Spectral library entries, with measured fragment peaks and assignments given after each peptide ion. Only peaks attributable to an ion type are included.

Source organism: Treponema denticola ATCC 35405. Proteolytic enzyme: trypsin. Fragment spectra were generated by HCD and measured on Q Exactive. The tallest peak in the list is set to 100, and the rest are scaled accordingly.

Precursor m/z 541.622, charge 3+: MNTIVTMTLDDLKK
129.102 = 100 "y1-H2O" / 130.086 = 18 "y1-NH3" / 147.113 = 24 "y1" / 229.065 = 7 "b2-NH3" / 246.091 = 17 "b2" / 257.198 = 6 "y2-H2O" / 275.208 = 15 "y2" / 329.128 = 10 "b3-H2O" / 347.139 = 12 "b3" / 388.292 = 11 "y3" /
442.212 = 6 "b4-H2O" / 503.320 = 9 "y4" / 618.347 = 13 "y5" / 731.434 = 10 "y6" / 832.476 = 20 "y7" / 963.522 = 8 "y8" / 1064.566 = 13 "y9" / 1163.645 = 7 "y10"
Estimated confidence: almost certain

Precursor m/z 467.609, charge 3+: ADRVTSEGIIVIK
129.102 = 100 "y1-H2O" / 130.086 = 54 "y1-NH3" / 147.113 = 90 "y1" / 159.078 = 5 "a2" / 187.072 = 5 "b2" / 242.187 = 4 "y2-H2O" / 260.197 = 44 "y2" / 284.197 = 31 "int(GII)" / 300.156 = 5 "int(EGI)" / 326.145 = 4 "b3-NH3" /
326.246 = 5 "int(IIV)" / 343.172 = 27 "b3" / 359.267 = 21 "y3" / 383.266 = 13 "int(GIIV)" / 414.246 = 5 "a4" / 442.241 = 11 "b4" / 472.349 = 19 "y4" / 515.296 = 5 "a5" / 525.279 = 12 "b5-H2O" / 543.290 = 10 "b5" /
602.329 = 14 "a6" / 612.312 = 12 "b6-H2O" / 630.322 = 11 "b6" / 642.456 = 15 "y6" / 731.372 = 5 "a7" / 759.368 = 9 "b7" / 788.395 = 8 "a8" / 816.381 = 27 "b8"
Estimated confidence: almost certain

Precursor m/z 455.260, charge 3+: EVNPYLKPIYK
129.102 = 100 "y1-H2O" / 130.086 = 38 "y1-NH3" / 136.076 = 83 "imm Y" / 147.113 = 45 "y1" / 201.124 = 36 "a2" / 211.108 = 14 "b2-H2O" / 260.662 = 3 "y4++" / 292.166 = 4 "y2-H2O" / 310.177 = 56 "y2" / 325.151 = 13 "b3-H2O" /
339.240 = 3 "int(LKP)" / 374.205 = 20 "int(PYL)" / 375.168 = 7 "int(NPY)" / 423.260 = 8 "y3" / 462.782 = 4 "y7++" / 502.302 = 18 "y4-H2O" / 511.309 = 14 "y8++" / 520.314 = 82 "y4" / 648.409 = 19 "y5" / 761.497 = 18 "y6" /
924.561 = 16 "y7"
Estimated confidence: almost certain

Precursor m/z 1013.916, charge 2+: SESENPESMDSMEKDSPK
129.102 = 17 "y1-H2O" / 130.086 = 5 "y1-NH3" / 147.113 = 13 "y1" / 189.087 = 38 "a2" / 199.071 = 27 "b2-H2O" / 199.108 = 17 "int(PE-CO)" / 212.103 = 6 "int(NP)" / 217.082 = 100 "b2" / 226.082 = 7 "int(EN-H2O)" / 226.155 = 11 "y2-H2O" /
227.103 = 30 "int(PE)" / 244.093 = 8 "int(EN)" / 244.166 = 40 "y2" / 286.104 = 32 "b3-H2O" / 296.124 = 9 "int(PES-H2O)" / 304.114 = 27 "b3" / 313.114 = 13 "int(SEN-H2O)" / 314.135 = 18 "int(PES)" / 331.125 = 36 "int(SEN)" / 331.198 = 30 "y3" /
334.107 = 6 "int(SMD)" / 341.145 = 6 "int(ENP)" / 415.146 = 26 "b4-H2O" / 433.157 = 10 "b4" / 446.224 = 18 "y4" / 463.150 = 5 "int(ESMD)" / 529.189 = 10 "b5-H2O" / 530.172 = 6 "b5-NH3" / 547.200 = 7 "b5" / 556.310 = 5 "y5-H2O" /
560.203 = 21 "int(PESMD)" / 574.320 = 29 "y5" / 627.771 = 6 "y11++" / 647.230 = 6 "int(PESMDS)" / 683.288 = 5 "y12-H2O++" / 685.354 = 5 "y6-H2O" / 692.292 = 5 "y12++" / 703.362 = 19 "y6" / 731.810 = 8 "y13-H2O++" / 740.818 = 37 "y13++" /
756.268 = 4 "b7-NH3" / 797.845 = 5 "y14++" / 834.401 = 11 "y7" / 903.419 = 4 "y8-H2O" / 921.436 = 43 "y8" / 1018.450 = 5 "y9-H2O" / 1036.462 = 27 "y9" / 1167.503 = 22 "y10" / 1236.527 = 9 "y11-H2O" / 1254.534 = 49 "y11" /
1365.565 = 7 "y12-H2O" / 1383.579 = 15 "y12" / 1462.619 = 15 "y13-H2O" / 1480.630 = 83 "y13" / 1594.684 = 8 "y14"
Estimated confidence: almost certain